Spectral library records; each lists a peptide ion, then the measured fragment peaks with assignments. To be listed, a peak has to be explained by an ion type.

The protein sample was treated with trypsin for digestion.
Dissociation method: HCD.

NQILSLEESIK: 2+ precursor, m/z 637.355
m/z=147.113 | ab=366 | ion=y1
m/z=183.113 | ab=69 | ion=int LS-H2O
m/z=199.181 | ab=208 | ion=int IL-CO
m/z=201.124 | ab=104 | ion=int LS
m/z=225.098 | ab=98 | ion=b2-H2O
m/z=226.083 | ab=391 | ion=b2-NH3
m/z=227.176 | ab=133 | ion=int IL
m/z=243.109 | ab=999 | ion=b2
m/z=260.197 | ab=96 | ion=y2
m/z=339.164 | ab=139 | ion=b3-NH3
m/z=347.229 | ab=116 | ion=y3
m/z=356.193 | ab=305 | ion=b3
m/z=372.177 | ab=75 | ion=int LEE
m/z=476.270 | ab=166 | ion=y4
m/z=605.311 | ab=156 | ion=y5
m/z=718.398 | ab=155 | ion=y6
m/z=805.431 | ab=587 | ion=y7
m/z=918.514 | ab=903 | ion=y8
m/z=1031.602 | ab=520 | ion=y9
Estimated probability: 0.99

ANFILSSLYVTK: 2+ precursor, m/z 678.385
m/z=147.113 | ab=408 | ion=y1
m/z=158.092 | ab=120 | ion=a2
m/z=169.061 | ab=145 | ion=b2-NH3
m/z=186.087 | ab=999 | ion=b2
m/z=248.160 | ab=171 | ion=y2
m/z=333.155 | ab=533 | ion=b3
m/z=347.230 | ab=230 | ion=y3
m/z=510.293 | ab=174 | ion=y4
m/z=797.447 | ab=418 | ion=y7
m/z=910.528 | ab=604 | ion=y8
m/z=1023.611 | ab=314 | ion=y9
Estimated probability: 0.99

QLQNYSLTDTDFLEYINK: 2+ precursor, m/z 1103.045
m/z=214.155 | ab=663 | ion=a2
m/z=224.141 | ab=356 | ion=b2-H2O
m/z=225.124 | ab=273 | ion=b2-NH3
m/z=228.133 | ab=200 | ion=int IN
m/z=242.150 | ab=712 | ion=b2
m/z=243.109 | ab=494 | ion=int QN
m/z=261.156 | ab=999 | ion=y2
m/z=278.114 | ab=145 | ion=int NY
m/z=352.198 | ab=190 | ion=b3-H2O
m/z=353.181 | ab=607 | ion=b3-NH3
m/z=370.209 | ab=365 | ion=b3
m/z=374.242 | ab=471 | ion=y3
m/z=406.174 | ab=290 | ion=int QNY
m/z=466.241 | ab=210 | ion=b4-H2O
m/z=467.229 | ab=509 | ion=b4-NH3
m/z=484.250 | ab=211 | ion=b4
m/z=537.304 | ab=900 | ion=y4
m/z=629.295 | ab=243 | ion=y10++
m/z=630.295 | ab=628 | ion=b5-NH3
m/z=647.316 | ab=124 | ion=b5
m/z=648.333 | ab=152 | ion=y5-H2O
m/z=666.355 | ab=594 | ion=y5
m/z=779.429 | ab=397 | ion=y6
m/z=829.423 | ab=187 | ion=b7-H2O
m/z=926.497 | ab=333 | ion=y7
m/z=1041.522 | ab=184 | ion=y8
m/z=1094.516 | ab=292 | ion=parent-NH3++
m/z=1142.578 | ab=302 | ion=y9
m/z=1257.604 | ab=339 | ion=y10
m/z=1261.567 | ab=191 | ion=b11-H2O
m/z=1358.666 | ab=702 | ion=y11
m/z=1471.744 | ab=428 | ion=y12
m/z=1558.764 | ab=860 | ion=y13
m/z=1721.817 | ab=206 | ion=y14
m/z=1722.828 | ab=290 | ion=y14 isotope
m/z=1835.864 | ab=270 | ion=y15
Estimated probability: 0.99